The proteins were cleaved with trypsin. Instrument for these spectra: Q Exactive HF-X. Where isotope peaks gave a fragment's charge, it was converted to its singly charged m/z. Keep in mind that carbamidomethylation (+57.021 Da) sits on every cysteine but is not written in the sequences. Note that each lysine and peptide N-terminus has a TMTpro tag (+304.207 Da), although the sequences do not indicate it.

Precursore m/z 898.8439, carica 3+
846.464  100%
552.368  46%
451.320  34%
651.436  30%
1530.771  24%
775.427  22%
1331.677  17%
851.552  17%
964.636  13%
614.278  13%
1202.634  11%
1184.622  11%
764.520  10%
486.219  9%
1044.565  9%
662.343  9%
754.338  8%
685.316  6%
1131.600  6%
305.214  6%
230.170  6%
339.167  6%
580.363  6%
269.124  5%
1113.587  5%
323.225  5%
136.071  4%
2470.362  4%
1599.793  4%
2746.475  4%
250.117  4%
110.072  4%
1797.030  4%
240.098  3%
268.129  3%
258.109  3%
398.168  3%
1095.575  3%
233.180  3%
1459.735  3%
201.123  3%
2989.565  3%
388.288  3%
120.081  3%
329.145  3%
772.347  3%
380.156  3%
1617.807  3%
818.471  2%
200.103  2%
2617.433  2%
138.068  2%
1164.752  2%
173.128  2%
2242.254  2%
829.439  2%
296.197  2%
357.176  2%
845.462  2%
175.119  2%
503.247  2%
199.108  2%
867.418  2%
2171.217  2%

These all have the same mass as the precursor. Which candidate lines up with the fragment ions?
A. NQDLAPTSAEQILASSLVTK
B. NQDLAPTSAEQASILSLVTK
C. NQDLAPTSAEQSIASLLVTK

NQDLAPTSAEQASILSLVTK, option B. Number of matched b and y ions: 13 for A, 17 for B and 13 for C.

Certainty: 99%
Fragment annotation:
| m/z | ion |
|---|---|
| 173.128 | int. SI-CO |
| 199.108 | int. PT |
| 200.103 | int. QA |
| 201.123 | int. SI |
| 240.098 | int. EQ-H2O |
| 258.109 | int. EQ |
| 305.214 | cleaved tag |
| 329.145 | int. AEQ |
| 357.176 | int. QDL |
| 451.320 | y1+ |
| 486.219 | int. PTSAE |
| 552.368 | y2+ |
| 614.278 | int. PTSAEQ |
| 651.436 | y3+ |
| 662.343 | b3+ |
| 764.520 | y4+ |
| 775.427 | b4+ |
| 818.471 | a5+ |
| 829.439 | b5-NH3+ |
| 846.464 | b5+ |
| 851.552 | y5+ |
| 964.636 | y6+ |
| 1044.565 | b7+ |
| 1113.587 | b8-H2O+ |
| 1131.600 | b8+ |
| 1164.752 | y8+ |
| 1184.622 | b9-H2O+ |
| 1202.634 | b9+ |
| 1331.677 | b10+ |
| 1459.735 | b11+ |
| 1530.771 | b12+ |
| 1599.793 | b13-H2O+ |
| 1617.807 | b13+ |